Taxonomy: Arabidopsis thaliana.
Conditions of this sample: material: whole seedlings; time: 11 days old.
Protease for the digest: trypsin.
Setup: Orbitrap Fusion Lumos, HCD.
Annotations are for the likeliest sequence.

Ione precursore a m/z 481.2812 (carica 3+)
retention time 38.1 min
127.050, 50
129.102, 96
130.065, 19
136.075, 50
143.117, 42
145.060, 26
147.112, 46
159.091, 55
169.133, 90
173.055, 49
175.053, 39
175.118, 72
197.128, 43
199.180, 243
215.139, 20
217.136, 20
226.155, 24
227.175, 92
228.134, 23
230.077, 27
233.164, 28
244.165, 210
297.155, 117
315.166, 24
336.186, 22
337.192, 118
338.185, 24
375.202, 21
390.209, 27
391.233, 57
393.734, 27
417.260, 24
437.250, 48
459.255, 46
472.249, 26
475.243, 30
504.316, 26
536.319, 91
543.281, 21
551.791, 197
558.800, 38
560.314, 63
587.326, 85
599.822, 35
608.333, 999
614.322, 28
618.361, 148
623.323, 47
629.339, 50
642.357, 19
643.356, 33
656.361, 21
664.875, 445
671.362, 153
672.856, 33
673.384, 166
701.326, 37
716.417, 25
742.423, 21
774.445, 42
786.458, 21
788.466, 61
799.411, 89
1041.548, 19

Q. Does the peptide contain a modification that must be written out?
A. Modifications to report: none.

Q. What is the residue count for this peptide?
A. The peptide is 12 residues long.

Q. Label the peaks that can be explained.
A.
175.118: y1+ +R
587.326: y5+
799.411: y7+ +PD
551.791: y9++ +FR
608.333: y10++ +L
664.875: y11++ +L
227.175: b2+ +IL
543.281: y9-NH3++
599.822: y10-NH3++
656.361: y11-NH3++
199.180: a2+
417.260: int. LFR

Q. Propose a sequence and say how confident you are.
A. ILLFRPDQNGLR (0.99)